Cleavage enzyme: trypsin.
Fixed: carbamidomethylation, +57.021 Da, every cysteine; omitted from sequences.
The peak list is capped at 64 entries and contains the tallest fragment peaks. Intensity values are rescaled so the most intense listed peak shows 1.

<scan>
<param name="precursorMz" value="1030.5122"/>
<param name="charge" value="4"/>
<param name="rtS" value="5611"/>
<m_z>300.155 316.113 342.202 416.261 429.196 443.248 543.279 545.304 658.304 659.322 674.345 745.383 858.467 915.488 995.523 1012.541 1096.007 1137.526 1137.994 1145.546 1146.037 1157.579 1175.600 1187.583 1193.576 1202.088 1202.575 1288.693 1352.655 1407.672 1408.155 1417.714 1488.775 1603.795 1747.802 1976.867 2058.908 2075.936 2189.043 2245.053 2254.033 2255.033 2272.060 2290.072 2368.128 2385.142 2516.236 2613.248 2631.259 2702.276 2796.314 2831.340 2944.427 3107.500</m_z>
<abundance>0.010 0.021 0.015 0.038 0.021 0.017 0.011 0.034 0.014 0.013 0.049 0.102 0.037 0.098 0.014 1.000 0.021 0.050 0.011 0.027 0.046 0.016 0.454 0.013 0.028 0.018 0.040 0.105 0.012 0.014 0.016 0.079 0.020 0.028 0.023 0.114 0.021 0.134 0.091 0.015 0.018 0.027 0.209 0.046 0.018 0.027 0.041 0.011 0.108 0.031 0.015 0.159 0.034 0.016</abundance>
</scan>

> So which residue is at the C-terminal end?
Arginine, symbol R.

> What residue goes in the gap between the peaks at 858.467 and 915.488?
It works out to 57.021, which fits glycine (G) (residue mass 57.021).

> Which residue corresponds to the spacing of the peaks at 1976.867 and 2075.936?
With a residue mass of 99.068, valine (V) matches the gap of 99.069.

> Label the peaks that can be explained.
300.155: internal LDA; 316.113: internal DAE; 342.202: internal ILD; 416.261: y4; 429.196: internal LDAE; 443.248: internal TILD; 543.279: b5; 545.304: y5; 658.304: b6; 674.345: y6; 745.383: y7; 858.467: y8; 915.488: y9; 995.523: y10-NH3; 1012.541: y10; 1145.546: b21++; 1175.600: y11; 1187.583: b11; 1193.576: b22-NH3++; 1202.088: b22++; 1288.693: y12; 1407.672: b26-NH3++; 1488.775: y14; 1603.795: y15; 1747.802: b16; 1976.867: b18; 2058.908: b19-NH3; 2075.936: b19; 2272.060: b21-H2O; 2290.072: b21; 2385.142: b22-H2O; 2516.236: b23; 2613.248: b24-H2O; 2631.259: b24; 2702.276: b25; 2831.340: b26; 2944.427: b27; 3107.500: b28

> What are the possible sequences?
GLKEDDSSKNLETNTDNDVLTILDAEIYPGLAEEGLAR (confidence 99%)